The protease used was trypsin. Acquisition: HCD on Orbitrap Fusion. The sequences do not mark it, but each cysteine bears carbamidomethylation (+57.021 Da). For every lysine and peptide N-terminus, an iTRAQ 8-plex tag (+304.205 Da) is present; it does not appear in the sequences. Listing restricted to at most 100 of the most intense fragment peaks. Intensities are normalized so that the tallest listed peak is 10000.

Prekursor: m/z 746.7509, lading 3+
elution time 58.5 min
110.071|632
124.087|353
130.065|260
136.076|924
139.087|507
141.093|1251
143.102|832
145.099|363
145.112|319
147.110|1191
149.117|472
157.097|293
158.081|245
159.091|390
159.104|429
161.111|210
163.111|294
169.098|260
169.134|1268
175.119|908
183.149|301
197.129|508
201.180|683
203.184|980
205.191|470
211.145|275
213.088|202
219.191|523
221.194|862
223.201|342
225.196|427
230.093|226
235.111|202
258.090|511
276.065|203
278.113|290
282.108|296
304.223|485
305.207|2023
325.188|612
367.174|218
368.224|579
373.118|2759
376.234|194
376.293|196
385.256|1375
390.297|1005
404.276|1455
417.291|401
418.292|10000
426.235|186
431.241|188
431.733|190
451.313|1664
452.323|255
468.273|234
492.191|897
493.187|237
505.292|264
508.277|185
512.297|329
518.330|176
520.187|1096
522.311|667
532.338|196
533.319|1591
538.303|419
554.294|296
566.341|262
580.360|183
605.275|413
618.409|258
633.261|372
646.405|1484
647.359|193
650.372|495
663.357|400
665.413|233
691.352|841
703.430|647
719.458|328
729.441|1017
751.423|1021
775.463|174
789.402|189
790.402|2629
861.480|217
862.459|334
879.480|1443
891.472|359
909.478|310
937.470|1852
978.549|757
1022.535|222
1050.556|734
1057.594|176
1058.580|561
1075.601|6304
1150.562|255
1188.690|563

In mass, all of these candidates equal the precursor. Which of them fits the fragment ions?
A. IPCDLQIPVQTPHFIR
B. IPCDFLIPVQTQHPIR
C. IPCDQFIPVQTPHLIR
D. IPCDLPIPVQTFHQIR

(B)
Matched b and y ions by option: 4 for A, 15 for B, 4 for C and 4 for D.

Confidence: 0.99
Identified fragments: H immonium at 110.071, int(PV-CO) at 169.134, y1 at 175.119, int(IP-CO) at 183.149, int(PV) at 197.129, int(IP) at 211.145, int(PC) at 258.090, int(CD) at 276.065, int(PVQ) at 325.188, int(TQH) at 367.174, y3-NH3 at 368.224, int(PCD) at 373.118, y3 at 385.256, a1 at 390.297, b1 at 418.292, int(PVQT) at 426.235, y7-H2O 2+ at 431.241, y7-NH3 2+ at 431.733, y4-NH3 at 505.292, int(PCDF) at 520.187, y4 at 522.311, y9 2+ at 538.303, int(PVQTQ) at 554.294, y5 at 650.372, int(PVQTQH) at 691.352, y6 at 751.423, b4 at 790.402, y7-H2O at 861.480, y14 2+ at 862.459, y7 at 879.480, a5 at 909.478, b5 at 937.470, y8 at 978.549, b6 at 1050.556, y9-H2O at 1057.594, y9-NH3 at 1058.580, y9 at 1075.601, y10 at 1188.690